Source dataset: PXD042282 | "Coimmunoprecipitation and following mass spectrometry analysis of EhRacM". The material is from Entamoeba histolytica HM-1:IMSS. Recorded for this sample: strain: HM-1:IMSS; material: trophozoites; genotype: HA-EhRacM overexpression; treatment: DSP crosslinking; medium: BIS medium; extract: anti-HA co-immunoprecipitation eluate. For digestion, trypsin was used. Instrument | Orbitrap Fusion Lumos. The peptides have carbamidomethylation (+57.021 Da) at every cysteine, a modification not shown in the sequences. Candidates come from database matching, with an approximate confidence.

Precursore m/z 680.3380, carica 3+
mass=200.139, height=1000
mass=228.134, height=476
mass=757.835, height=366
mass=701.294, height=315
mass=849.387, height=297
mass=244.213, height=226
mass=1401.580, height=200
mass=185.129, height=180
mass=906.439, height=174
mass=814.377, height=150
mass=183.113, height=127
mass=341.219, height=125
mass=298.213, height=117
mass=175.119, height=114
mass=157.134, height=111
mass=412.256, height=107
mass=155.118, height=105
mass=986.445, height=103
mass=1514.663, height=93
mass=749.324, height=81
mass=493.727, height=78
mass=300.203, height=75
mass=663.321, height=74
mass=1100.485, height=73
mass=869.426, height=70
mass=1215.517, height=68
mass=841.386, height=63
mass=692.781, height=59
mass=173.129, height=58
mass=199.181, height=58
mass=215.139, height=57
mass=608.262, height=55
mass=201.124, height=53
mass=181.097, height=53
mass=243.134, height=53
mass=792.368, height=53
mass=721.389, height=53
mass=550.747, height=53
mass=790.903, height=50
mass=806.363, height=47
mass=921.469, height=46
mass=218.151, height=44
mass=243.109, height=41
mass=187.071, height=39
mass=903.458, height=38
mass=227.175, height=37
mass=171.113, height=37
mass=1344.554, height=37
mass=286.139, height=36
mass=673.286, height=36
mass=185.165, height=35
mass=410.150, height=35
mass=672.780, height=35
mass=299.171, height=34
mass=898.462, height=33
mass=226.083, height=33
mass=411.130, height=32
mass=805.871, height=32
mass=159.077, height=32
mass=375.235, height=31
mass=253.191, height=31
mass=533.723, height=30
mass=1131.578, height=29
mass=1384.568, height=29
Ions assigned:
* 157.134 = internal-IA-28
* 159.077 = internal-GE-28
* 171.113 = internal-LG
* 173.129 = internal-SI-28
* 175.119 = y1
* 183.113 = internal-SI-18
* 185.129 = internal-IA
* 187.071 = internal-GE
* 199.181 = internal-II-28
* 200.139 = a2
* 201.124 = internal-SI
* 227.175 = internal-II
* 228.134 = b2
* 298.213 = internal-IIA
* 341.219 = b3
* 375.235 = y3
* 412.256 = b4
* 493.727 = y8^2+
* 550.747 = y9^2+
* 608.262 = y10^2+
* 663.321 = y5
* 672.780 = y11^2+
* 673.286 = y11^2+ iso1
* 692.781 = y12-17^2+
* 701.294 = y12^2+
* 749.324 = y13-17^2+
* 757.835 = y13^2+
* 792.368 = y6
* 805.871 = y14-17^2+
* 814.377 = y14^2+
* 841.386 = y15-17^2+
* 849.387 = y7
* 906.439 = y16^2+
* 986.445 = y8
* 1100.485 = y9
* 1215.517 = y10
* 1344.554 = y11
* 1401.580 = y12
* 1514.663 = y13
Peptide candidates:
1) NIIAILGEDNHGECQSIR: firm, 99%
Mods: only the fixed ones
Share of listed intensity explained: 80%
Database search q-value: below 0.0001
Organism: Entamoeba histolytica
Order not shown by the fragments: N1-I2, C14-Q15, S16-I17